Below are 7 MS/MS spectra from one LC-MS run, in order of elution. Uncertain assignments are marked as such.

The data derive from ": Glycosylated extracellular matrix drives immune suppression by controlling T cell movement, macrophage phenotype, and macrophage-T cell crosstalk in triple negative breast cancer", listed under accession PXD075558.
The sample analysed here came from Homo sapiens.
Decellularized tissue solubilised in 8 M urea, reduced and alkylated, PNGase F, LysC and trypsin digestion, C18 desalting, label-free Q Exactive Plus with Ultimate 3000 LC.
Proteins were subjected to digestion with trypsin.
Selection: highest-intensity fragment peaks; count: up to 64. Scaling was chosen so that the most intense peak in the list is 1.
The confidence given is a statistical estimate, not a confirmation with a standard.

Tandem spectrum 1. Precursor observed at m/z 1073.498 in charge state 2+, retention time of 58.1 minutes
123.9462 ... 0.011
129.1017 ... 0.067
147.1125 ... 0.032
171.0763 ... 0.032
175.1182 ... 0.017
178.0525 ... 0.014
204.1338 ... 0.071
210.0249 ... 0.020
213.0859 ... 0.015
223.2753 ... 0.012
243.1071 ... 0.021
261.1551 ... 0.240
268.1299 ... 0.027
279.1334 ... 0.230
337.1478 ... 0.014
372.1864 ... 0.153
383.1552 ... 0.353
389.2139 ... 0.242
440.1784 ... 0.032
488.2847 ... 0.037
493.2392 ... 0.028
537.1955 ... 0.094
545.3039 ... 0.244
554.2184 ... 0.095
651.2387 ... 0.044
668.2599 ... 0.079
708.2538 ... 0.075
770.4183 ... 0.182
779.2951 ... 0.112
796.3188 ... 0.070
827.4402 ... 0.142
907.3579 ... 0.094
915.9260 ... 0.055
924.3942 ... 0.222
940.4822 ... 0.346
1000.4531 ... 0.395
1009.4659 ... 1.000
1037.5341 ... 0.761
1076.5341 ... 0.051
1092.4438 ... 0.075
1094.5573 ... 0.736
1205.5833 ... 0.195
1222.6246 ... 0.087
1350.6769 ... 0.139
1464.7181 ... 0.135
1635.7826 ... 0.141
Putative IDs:
1) GAP[Oxidation]GPDGNNGAQGPP[Oxidation]GPQGVQGGK - 65%
2) other - 35%
Precursor neutral mass: 2144.981 Da
Explained peaks:
y1 147.1125
y2 204.1338
y3 261.1551
y4 389.2139
y5 488.2847
y6 545.3039
y8 770.4183
y9 827.4402
y10 940.4822
y11 1037.5341
y12 1094.5573
y13 1222.6246
y15 1350.6769
y16 1464.7181
y18 1635.7826
y22^2 1009.4659
b9 796.3188
y1-18 129.1017
y4-17 372.1864
y13-17 1205.5833
y20-17^2 915.9260
y22-18^2 1000.4531
b9-17 779.2951
b11-17 907.3579
b13-17 1092.4438
P[Oxidation]G internal 171.0763
PD internal 213.0859
NGA internal 243.1071
P[Oxidation]GP internal 268.1299
P[Oxidation]GPD internal 383.1552
P[Oxidation]GPDG internal 440.1784
PP[Oxidation]GPQ internal 493.2392
P[Oxidation]GPDGN internal 554.2184

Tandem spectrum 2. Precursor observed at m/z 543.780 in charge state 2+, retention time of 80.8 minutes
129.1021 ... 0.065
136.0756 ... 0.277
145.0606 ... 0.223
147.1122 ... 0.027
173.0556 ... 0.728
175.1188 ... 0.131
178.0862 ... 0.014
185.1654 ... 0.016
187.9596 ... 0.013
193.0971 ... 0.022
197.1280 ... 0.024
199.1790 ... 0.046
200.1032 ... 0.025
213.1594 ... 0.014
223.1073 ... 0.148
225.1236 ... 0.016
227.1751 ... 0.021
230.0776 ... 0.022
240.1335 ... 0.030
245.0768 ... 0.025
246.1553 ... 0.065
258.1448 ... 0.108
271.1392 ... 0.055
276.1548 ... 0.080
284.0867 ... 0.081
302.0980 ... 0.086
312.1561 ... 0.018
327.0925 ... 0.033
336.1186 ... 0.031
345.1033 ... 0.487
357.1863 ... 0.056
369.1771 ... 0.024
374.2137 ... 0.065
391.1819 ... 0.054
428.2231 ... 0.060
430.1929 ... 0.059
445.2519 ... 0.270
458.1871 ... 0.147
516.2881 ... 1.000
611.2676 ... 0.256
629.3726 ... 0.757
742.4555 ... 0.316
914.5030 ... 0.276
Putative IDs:
1) [Carbamyl]-EGDLIAAQAR - 90%
Mods: carbamylation on the N-terminus
Monoisotopic mass: 1085.5465 Da
Explained intensity: 77%
Precursor neutral mass: 1085.545 Da
Explained peaks:
y1 175.1188
y2 246.1553
y3 374.2137
y4 445.2519
y5 516.2881
y6 629.3726
y7 742.4555
y9 914.5030
b1 173.0556
b2 230.0776
b3 345.1033
b4 458.1871
y3-17 357.1863
y4-17 428.2231
b3-18 327.0925
a1 145.0606
a4 430.1929
LI-28 internal 199.1790
AQ internal 200.1032
LI internal 227.1751
AAQ internal 271.1392

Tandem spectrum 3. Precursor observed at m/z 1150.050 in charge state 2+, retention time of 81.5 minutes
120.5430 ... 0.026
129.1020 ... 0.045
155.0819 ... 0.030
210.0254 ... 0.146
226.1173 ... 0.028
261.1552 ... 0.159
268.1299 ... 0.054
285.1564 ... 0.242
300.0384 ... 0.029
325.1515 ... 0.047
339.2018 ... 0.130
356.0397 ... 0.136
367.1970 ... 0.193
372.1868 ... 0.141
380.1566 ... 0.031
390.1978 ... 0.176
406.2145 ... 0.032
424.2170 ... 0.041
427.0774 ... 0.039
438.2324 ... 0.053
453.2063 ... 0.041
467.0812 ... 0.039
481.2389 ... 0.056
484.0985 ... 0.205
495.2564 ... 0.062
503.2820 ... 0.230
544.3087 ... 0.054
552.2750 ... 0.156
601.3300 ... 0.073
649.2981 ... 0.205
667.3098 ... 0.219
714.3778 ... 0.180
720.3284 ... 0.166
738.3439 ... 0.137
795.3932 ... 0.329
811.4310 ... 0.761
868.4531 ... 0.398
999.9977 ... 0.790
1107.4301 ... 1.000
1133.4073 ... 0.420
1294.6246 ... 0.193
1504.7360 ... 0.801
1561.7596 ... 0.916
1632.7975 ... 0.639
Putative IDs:
1) GEGGPP[Oxidation]GVAGPP[Oxidation]GGSGPAGPP[Oxidation]GP[Oxidation]QGVK - 35%
2) other - 65%
Precursor neutral mass: 2298.085 Da
Explained peaks:
y5 544.3087
y6 601.3300
y7 714.3778
y8 811.4310
y9 868.4531
y17 1504.7360
y18 1561.7596
y19 1632.7975
y23^2 999.9977
b8 667.3098
b9 738.3439
y1-18 129.1020
b5-18 380.1566
b8-18 649.2981
b9-18 720.3284
GP internal 155.0819
AGP internal 226.1173
GPP[Oxidation] internal 268.1299
QGV internal 285.1564
GGPP[Oxidation] internal 325.1515
PP[Oxidation]GV internal 367.1970
PP[Oxidation]GVA internal 438.2324
PP[Oxidation]GVAG internal 495.2564

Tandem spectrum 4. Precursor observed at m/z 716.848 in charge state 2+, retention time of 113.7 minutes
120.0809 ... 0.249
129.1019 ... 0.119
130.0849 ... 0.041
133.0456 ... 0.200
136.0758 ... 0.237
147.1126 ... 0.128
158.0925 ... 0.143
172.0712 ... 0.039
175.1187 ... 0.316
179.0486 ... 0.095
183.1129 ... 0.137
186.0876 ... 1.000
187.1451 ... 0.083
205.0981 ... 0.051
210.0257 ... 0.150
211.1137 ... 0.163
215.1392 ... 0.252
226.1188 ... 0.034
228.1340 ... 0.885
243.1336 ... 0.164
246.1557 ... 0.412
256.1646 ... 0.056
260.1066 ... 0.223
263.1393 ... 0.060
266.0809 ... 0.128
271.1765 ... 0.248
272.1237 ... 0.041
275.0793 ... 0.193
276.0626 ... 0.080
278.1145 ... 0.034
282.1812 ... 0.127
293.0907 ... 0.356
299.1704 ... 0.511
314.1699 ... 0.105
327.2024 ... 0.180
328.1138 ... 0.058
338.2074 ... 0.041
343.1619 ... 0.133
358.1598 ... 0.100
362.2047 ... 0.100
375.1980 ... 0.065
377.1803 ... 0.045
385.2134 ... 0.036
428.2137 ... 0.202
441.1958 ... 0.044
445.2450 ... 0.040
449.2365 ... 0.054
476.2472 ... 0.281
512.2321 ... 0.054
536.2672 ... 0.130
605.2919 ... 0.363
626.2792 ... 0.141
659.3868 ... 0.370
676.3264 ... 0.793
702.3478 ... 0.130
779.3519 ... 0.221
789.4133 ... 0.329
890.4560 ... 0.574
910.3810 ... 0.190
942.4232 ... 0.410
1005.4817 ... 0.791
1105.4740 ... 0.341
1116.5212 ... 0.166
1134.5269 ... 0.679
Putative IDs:
1) [Carbamyl]-AALEDTLAETEAR - 90%
Mods: carbamylation on the N-terminus
Monoisotopic mass: 1431.6842 Da
Explained intensity: 55%
Precursor neutral mass: 1431.681 Da
Explained peaks:
y1 175.1187
y2 246.1557
y3 375.1980
y4 476.2472
y5 605.2919
y6 676.3264
y7 789.4133
y8 890.4560
y9 1005.4817
y10 1134.5269
b2 186.0876
b3 299.1704
b4 428.2137
y10-18 1116.5212
b6-18 626.2792
a2 158.0925
a3 271.1765
TL-28 internal 187.1451
TL internal 215.1392
LE internal 243.1336
ALE internal 314.1699
LED internal 358.1598

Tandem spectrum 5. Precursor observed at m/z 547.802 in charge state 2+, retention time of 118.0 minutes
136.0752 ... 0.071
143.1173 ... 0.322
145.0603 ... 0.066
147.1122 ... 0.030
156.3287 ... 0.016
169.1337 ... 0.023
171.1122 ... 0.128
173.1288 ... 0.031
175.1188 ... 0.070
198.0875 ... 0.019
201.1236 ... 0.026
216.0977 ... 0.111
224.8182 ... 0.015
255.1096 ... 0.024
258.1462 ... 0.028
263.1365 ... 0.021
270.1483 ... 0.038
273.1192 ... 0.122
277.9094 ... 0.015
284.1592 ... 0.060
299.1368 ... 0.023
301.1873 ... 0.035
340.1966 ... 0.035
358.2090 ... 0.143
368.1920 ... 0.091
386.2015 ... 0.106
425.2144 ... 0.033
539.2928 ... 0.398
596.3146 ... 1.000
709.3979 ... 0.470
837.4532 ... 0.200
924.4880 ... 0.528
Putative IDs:
1) GISGAIGPP[Oxidation]GPR - 70%
2) other - 30%
Precursor neutral mass: 1093.589 Da
Explained peaks:
y1 175.1188
y5 539.2928
y6 596.3146
y7 709.3979
y9 837.4532
y10 924.4880
b2 171.1122
b3 258.1462
b5 386.2015
y4-17 425.2144
b5-18 368.1920
a2 143.1173
a5 358.2090
SG internal 145.0603
IS-28 internal 173.1288
SGA-18 internal 198.0875
IS internal 201.1236
SGA internal 216.0977

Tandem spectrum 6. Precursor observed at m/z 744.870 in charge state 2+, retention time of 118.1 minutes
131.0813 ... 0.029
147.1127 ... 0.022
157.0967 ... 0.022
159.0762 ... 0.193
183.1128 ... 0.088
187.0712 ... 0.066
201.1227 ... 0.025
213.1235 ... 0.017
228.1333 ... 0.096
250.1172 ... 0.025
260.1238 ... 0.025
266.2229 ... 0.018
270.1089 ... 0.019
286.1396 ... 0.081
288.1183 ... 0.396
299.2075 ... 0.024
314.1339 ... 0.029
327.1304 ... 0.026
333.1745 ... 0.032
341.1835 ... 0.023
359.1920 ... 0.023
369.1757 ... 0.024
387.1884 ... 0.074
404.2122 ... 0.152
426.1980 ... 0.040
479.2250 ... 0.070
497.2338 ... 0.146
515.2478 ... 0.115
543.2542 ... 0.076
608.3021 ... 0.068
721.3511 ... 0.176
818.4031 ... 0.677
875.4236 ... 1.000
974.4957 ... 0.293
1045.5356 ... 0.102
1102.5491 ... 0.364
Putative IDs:
1) TGEVGAVGPP[Oxidation]GFAGEK - 75%
2) other - 25%
Precursor neutral mass: 1487.725 Da
Explained peaks:
y1 147.1127
y3 333.1745
y4 404.2122
y6 608.3021
y7 721.3511
y8 818.4031
y9 875.4236
y10 974.4957
y11 1045.5356
y12 1102.5491
b2 159.0762
b3 288.1183
b4 387.1884
b6 515.2478
b3-18 270.1089
b4-18 369.1757
b5-18 426.1980
b6-18 497.2338
a2 131.0813
a3 260.1238
a4 359.1920
VG internal 157.0967
GE internal 187.0712
VGA internal 228.1333
GEV internal 286.1396
PP[Oxidation]GFAG internal 543.2542

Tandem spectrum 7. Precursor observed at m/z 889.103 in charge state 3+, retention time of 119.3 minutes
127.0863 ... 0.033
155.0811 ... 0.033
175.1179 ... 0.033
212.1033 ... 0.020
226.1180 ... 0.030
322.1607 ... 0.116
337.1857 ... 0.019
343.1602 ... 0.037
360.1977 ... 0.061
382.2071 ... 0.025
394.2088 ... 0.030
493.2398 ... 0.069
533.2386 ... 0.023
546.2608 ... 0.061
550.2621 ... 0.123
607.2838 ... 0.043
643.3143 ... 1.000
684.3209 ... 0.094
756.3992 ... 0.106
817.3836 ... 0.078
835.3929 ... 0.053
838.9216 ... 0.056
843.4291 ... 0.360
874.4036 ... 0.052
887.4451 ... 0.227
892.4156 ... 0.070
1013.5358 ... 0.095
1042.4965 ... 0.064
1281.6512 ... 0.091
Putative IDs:
1) GDIGPP[Oxidation]GPQGPP[Oxidation]GPQGPNGLSIPGEQGR - 30%
2) other - 70%
Precursor neutral mass: 2664.287 Da
Explained peaks:
y1 175.1179
y3 360.1977
y5 546.2608
y6 643.3143
y6^2 322.1607
y7 756.3992
y8 843.4291
y10 1013.5358
y13 1281.6512
y17^2 838.9216
y18^2 887.4451
b4 343.1602
b9 835.3929
b10 892.4156
b9-18 817.3836
b10-18 874.4036
GP-28 internal 127.0863
GP internal 155.0811
PN internal 212.1033
PQ internal 226.1180
PNGL internal 382.2071
PP[Oxidation]GPQ internal 493.2398
PP[Oxidation]GPQG internal 550.2621